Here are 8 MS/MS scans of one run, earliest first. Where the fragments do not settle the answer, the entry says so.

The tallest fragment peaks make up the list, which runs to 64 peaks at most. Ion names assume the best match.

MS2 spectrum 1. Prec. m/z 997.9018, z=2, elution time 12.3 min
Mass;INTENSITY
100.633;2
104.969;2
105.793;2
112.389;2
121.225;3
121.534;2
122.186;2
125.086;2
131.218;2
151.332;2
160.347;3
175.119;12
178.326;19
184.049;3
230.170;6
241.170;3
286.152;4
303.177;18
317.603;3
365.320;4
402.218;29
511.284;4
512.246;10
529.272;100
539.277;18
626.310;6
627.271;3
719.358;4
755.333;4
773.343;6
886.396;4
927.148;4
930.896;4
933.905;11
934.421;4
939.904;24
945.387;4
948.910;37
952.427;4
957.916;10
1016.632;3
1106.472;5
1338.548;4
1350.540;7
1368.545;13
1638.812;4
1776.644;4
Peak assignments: 175.119 y1 +R | 303.177 y2 +Q | 529.272 y4 +PE | 773.343 y6 +ED | 945.387 y8 +GD | 402.218 b2 +(tmt)-GD | 539.277 b3 +H | 626.310 b4 +S | 286.152 y2-NH3 | 512.246 y4-NH3 | 627.271 y5-NH3 | 755.333 y6-H2O | 952.427 b7-H3PO4 | 1368.545 b11-H3PO4 | 511.284 a3 | 948.910 parent-H3PO4(2+) | 230.170 intact tag
Rank 1: (tmt)-GDHSS(ph)QEGDEDPEQR, 0.98
PTMs: a TMT 6/10/11-plex tag on the N-terminus and phosphorylation on S5 | Precursor mass error: +1.8 ppm | Share of listed intensity explained: 65% | Organism: Mus musculus

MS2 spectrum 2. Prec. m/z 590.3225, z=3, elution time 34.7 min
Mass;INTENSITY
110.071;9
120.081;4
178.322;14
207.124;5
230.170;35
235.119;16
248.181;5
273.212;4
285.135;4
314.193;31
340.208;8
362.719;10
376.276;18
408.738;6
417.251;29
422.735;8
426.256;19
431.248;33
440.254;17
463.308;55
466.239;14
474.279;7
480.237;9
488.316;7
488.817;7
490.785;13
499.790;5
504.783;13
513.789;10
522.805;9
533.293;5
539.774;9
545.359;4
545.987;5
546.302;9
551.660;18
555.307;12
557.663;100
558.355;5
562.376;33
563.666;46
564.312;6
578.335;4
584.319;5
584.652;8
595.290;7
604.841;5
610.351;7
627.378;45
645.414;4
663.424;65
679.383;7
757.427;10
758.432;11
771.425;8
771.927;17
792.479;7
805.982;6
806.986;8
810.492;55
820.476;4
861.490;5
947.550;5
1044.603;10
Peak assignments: 376.276 y1 +K(tmt) | 463.308 y2 +S | 562.376 y3 +V | 663.424 y4 +T | 810.492 y5 +F | 947.550 y6 +H | 474.279 y6(2+) | 1044.603 y7 +P | 522.805 y7(2+) | 558.355 b3 +(tmt)-RTA | 480.237 b6(2+) +S(ph)PH | 645.414 y4-H2O | 792.479 y5-H2O | 627.378 b4-H3PO4 | 314.193 b4-H3PO4(2+) | 362.719 b5-H3PO4(2+) | 861.490 b6-H3PO4 | 431.248 b6-H3PO4(2+) | 504.783 b7-H3PO4(2+) | 555.307 b8-H3PO4(2+) | 595.290 b8-H2O(2+) | 604.841 b9-H3PO4(2+) | 557.663 parent-H3PO4(3+) | 584.319 parent-H2O(3+) | 584.652 parent-NH3(3+) | 207.124 internal PH-CO | 235.119 internal PH | 285.135 internal HF | 110.071 immonium H | 120.081 immonium F | 230.170 intact tag
Rank 1: (tmt)-RTAS(ph)PHFTVSK(tmt), 0.98
PTMs: a TMT 6/10/11-plex tag on the N-terminus, phosphorylation on S4 and a TMT 6/10/11-plex tag on K11 | Precursor mass error: +1.0 ppm | Share of listed intensity explained: 64% | Organism: Mus musculus

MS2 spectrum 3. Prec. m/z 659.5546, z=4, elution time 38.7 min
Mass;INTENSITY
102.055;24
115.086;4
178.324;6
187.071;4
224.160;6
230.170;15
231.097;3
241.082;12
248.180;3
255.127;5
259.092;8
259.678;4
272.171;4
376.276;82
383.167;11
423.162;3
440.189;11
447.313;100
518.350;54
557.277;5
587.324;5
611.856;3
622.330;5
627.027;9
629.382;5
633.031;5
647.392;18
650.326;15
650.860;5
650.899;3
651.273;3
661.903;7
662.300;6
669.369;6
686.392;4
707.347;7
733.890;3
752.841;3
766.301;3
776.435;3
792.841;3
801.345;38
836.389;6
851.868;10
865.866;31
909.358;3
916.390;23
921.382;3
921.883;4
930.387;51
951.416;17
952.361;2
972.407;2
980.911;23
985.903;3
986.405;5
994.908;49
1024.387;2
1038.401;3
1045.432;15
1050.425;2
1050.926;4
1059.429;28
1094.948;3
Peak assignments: 376.276 y1 +K(tmt) | 447.313 y2 +A | 224.160 y2(2+) | 518.350 y3 +A | 259.678 y3(2+) | 647.392 y4 +E | 776.435 y5 +E | 650.326 b4 | 707.347 b5 +G | 836.389 b6 +E | 951.416 b7 +D | 662.300 b10(2+) +SER | 801.345 b12(2+) +YD | 865.866 b13(2+) +E | 930.387 b14(2+) +E | 994.908 b15(2+) +E | 1059.429 b16(2+) +E | 1094.948 b17(2+) +A | 629.382 y4-H2O | 792.841 b12-NH3(2+) | 921.382 b14-H2O(2+) | 921.883 b14-NH3(2+) | 985.903 b15-H2O(2+) | 986.405 b15-NH3(2+) | 1050.425 b16-H2O(2+) | 1050.926 b16-NH3(2+) | 187.071 internal GE | 231.097 internal EE-CO | 241.082 internal EE-H2O | 259.092 internal EE | 102.055 immonium E | 230.170 intact tag
Rank 1: (tmt)-DGPLGEDSERYDEEEEAAK(tmt), carrying a potassium ion in place of a proton (+37.956 Da) at an undetermined site, 0.90
Organism: Mus musculus

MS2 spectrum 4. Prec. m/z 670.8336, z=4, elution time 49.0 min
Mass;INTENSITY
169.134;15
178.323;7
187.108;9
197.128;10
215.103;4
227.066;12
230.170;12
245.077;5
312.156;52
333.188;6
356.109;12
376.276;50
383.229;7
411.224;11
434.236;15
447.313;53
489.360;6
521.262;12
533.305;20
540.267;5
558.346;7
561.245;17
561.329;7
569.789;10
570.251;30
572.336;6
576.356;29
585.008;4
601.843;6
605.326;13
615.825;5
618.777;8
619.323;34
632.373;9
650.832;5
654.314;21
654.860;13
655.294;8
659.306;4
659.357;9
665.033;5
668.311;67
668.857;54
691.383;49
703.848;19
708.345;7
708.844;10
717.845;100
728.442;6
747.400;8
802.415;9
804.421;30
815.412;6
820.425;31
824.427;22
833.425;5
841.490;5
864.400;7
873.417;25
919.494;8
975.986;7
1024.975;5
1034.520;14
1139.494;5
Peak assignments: 333.188 y3 +GTR | 434.236 y4 +T | 533.305 y5 +V | 632.373 y6 +V | 747.400 y7 +D | 804.421 y8 +G | 650.832 b8(2+) | 708.345 b9(2+) +N(deam) | 1024.975 b16(2+) | 601.843 b8-H3PO4(2+) | 659.357 b9-H3PO4(2+) | 833.425 b13-H3PO4(2+) | 975.986 b16-H3PO4(2+) | 230.170 intact tag | 708.844 b9(2+) isotope
Rank 1: (tmt)-LSSSK(tmt)S(ph)GDN(deam)SSSSLGDVVTGTR, 0.90
PTMs: a TMT 6/10/11-plex tag on the N-terminus, a TMT 6/10/11-plex tag on K5, phosphorylation on S6 and deamidation on N9 | Precursor mass error: +1.8 ppm | Share of listed intensity explained: 14% | Organism: Mus musculus

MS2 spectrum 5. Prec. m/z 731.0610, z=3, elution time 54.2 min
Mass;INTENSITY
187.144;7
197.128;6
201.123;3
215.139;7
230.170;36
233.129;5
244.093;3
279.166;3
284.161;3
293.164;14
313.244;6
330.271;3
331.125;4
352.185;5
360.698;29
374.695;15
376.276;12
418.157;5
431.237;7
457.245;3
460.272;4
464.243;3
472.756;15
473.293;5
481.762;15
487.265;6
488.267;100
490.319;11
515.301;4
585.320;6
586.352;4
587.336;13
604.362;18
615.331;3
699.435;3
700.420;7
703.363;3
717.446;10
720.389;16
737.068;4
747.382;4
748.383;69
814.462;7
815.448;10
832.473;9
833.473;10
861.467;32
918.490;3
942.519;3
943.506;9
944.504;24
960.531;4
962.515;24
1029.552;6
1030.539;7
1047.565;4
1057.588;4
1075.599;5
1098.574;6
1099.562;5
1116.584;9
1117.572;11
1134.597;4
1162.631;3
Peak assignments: nothing assigned
Rank 1: no reliable match

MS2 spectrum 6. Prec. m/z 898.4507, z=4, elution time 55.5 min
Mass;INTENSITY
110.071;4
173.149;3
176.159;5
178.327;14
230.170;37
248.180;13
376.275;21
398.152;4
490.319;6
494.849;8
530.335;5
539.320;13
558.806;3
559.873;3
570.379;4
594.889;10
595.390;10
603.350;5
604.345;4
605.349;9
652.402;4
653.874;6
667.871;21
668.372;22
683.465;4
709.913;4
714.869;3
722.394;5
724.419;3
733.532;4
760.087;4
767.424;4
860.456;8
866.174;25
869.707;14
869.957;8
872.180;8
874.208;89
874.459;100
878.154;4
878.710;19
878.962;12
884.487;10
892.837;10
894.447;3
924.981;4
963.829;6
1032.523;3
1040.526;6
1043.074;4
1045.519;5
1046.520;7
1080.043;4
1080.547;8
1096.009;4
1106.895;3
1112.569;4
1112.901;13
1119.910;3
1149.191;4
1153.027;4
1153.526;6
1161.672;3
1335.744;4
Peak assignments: 376.275 y1 +K(tmt) | 733.532 y2 +K(tmt) | 494.849 y5(2+) +AAL | 594.889 y7(2+) +AE | 652.402 y8(2+) +D | 709.913 y9(2+) +D | 767.424 y10(2+) +D | 860.456 y12(2+) +GE | 924.981 y13(2+) +E | 490.319 b2 +(tmt)-FI | 605.349 b3 +D | 539.320 b5(2+) +K(tmt)D | 603.350 b6(2+) +Q | 667.871 b7(2+) +Q(deam) | 1080.043 y17-H3PO4(2+) | 1153.027 b17-H3PO4(2+) | 230.170 intact tag | 595.390 y7(2+) isotope | 668.372 b7(2+) isotope | 1080.547 y17-H3PO4(2+) isotope | 1153.526 b17-H3PO4(2+) isotope
Rank 1: (tmt)-FIDK(tmt)DQQ(deam)PSGS(ph)EGEDDDAEAALK(tmt)K(tmt), 0.80; alternatively (tmt)-FIDK(tmt)DQ(deam)QPSGS(ph)EGEDDDAEAALK(tmt)K(tmt), 0.05
Organism: Mus musculus

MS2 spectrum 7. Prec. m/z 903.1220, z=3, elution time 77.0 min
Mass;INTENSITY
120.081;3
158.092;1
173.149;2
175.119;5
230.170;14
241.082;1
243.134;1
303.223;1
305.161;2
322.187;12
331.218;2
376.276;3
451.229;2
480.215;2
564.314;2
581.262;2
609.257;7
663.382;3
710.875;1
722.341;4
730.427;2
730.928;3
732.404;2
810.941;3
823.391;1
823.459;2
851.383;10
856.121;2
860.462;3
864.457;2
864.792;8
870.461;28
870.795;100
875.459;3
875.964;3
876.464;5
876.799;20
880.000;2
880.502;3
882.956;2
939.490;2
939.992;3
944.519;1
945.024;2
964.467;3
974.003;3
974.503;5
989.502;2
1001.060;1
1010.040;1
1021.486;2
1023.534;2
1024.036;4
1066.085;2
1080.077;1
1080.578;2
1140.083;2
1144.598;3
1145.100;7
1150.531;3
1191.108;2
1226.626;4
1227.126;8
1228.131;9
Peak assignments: 175.119 y1 +R | 322.187 y2 +F | 451.229 y3 +E | 564.314 y4 +L | 663.382 y5 +V | 331.218 b1 +(tmt)-T | 480.215 b2 +C(mmts) | 609.257 b3 +E | 722.341 b4 +I | 851.383 b5 +E | 964.467 b6 +I | 1021.486 b7 +G | 1150.531 b8 +Q(deam) | 810.941 b10(2+) +LK(tmt) | 875.459 b11(2+) +E | 939.490 b12(2+) +Q | 158.092 y1-NH3 | 305.161 y2-NH3 | 732.404 y6-H3PO4 | 860.462 y7-H3PO4 | 989.502 y8-H3PO4 | 730.427 y10-H3PO4(2+) | 823.459 y12-H3PO4(2+) | 880.000 y13-H3PO4(2+) | 944.519 y14-H3PO4(2+) | 1001.060 y15-H3PO4(2+) | 1140.083 y17-H3PO4(2+) | 974.003 b13-H3PO4(2+) | 1023.534 b14-H3PO4(2+) | 1080.077 b15-H3PO4(2+) | 1144.598 b16-H3PO4(2+) | 303.223 a1 | 581.262 a3 | 823.391 a5 | 870.461 parent-H3PO4(3+) | 120.081 immonium F | 230.170 intact tag | 730.928 y10-H3PO4(2+) isotope | 875.964 b11(2+) isotope | 876.464 b11(2+) 2nd isotope | 880.502 y13-H3PO4(2+) isotope | 939.992 b12(2+) isotope | 945.024 y14-H3PO4(2+) isotope | 974.503 b13-H3PO4(2+) isotope | 1024.036 b14-H3PO4(2+) isotope | 1080.578 b15-H3PO4(2+) isotope
Rank 1: (tmt)-TC(mmts)EIEIGQ(deam)LK(tmt)EQS(ph)VLEFR, 0.90
PTMs: a TMT 6/10/11-plex tag on the N-terminus, methylthio (MMTS) blocking on C2, deamidation on Q8, a TMT 6/10/11-plex tag on K10 and phosphorylation on S13 | Precursor mass error: +1.0 ppm | Share of listed intensity explained: 49% | Organism: Mus musculus

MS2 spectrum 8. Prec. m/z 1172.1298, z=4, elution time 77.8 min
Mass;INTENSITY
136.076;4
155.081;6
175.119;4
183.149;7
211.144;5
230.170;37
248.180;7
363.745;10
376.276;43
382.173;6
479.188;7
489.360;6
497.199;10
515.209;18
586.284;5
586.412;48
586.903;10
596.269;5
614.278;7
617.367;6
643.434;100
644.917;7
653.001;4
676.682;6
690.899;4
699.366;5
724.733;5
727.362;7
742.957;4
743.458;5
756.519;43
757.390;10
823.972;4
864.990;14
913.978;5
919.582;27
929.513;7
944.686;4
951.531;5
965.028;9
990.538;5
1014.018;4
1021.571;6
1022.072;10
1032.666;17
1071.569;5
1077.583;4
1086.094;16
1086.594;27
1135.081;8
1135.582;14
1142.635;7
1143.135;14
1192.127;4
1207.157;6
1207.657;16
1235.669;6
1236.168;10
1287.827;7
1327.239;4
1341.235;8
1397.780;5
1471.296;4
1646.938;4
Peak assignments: 376.276 y1 +K(tmt) | 489.360 y2 +L | 586.412 y3 +P | 643.434 y4 +G | 756.519 y5 +I | 919.582 y6 +Y | 1032.666 y7 +L | 944.686 b2 +(tmt)-K(tmt)K(tmt) | 586.903 b4(2+) +LD | 1287.827 b5 +D | 913.978 b9(2+) | 1014.018 b11(2+) +EA | 1135.081 b13(2+) +LE | 742.957 b7-H3PO4(2+) | 864.990 b9-H3PO4(2+) | 929.513 b10-H3PO4(2+) | 965.028 b11-H3PO4(2+) | 1021.571 b12-H3PO4(2+) | 1086.094 b13-H3PO4(2+) | 1142.635 b14-H3PO4(2+) | 1207.157 b15-H3PO4(2+) | 1235.669 b16-H3PO4(2+) | 155.081 internal GP | 183.149 internal PL-CO | 211.144 internal PL | 515.209 internal PGSGTD | 136.076 immonium Y | 230.170 intact tag | 743.458 b7-H3PO4(2+) isotope | 1022.072 b12-H3PO4(2+) isotope | 1086.594 b13-H3PO4(2+) isotope | 1135.582 b13(2+) isotope | 1143.135 b14-H3PO4(2+) isotope | 1207.657 b15-H3PO4(2+) isotope | 1236.168 b16-H3PO4(2+) isotope
Rank 1: (tmt)-K(tmt)K(tmt)LDDQS(ph)EDEALELEGPLIM(ox)PGSGTDVLYIGPLK(tmt) via the M+2 peak, 0.75; alternatively (tmt)-K(tmt)K(tmt)LDDQS(ph)EDEALELEGPLIMP(ox)GSGTDVLYIGPLK(tmt) via the M+2 peak, 0.20
The doubt is over which residue is modified.
Organism: Mus musculus

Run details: This sample is of Mus musculus origin. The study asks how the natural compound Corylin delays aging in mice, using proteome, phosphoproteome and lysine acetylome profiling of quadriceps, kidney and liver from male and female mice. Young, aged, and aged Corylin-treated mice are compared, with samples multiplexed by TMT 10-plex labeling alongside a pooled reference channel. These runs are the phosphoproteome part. Digestion enzyme: trypsin. Data were collected on Orbitrap Fusion Lumos.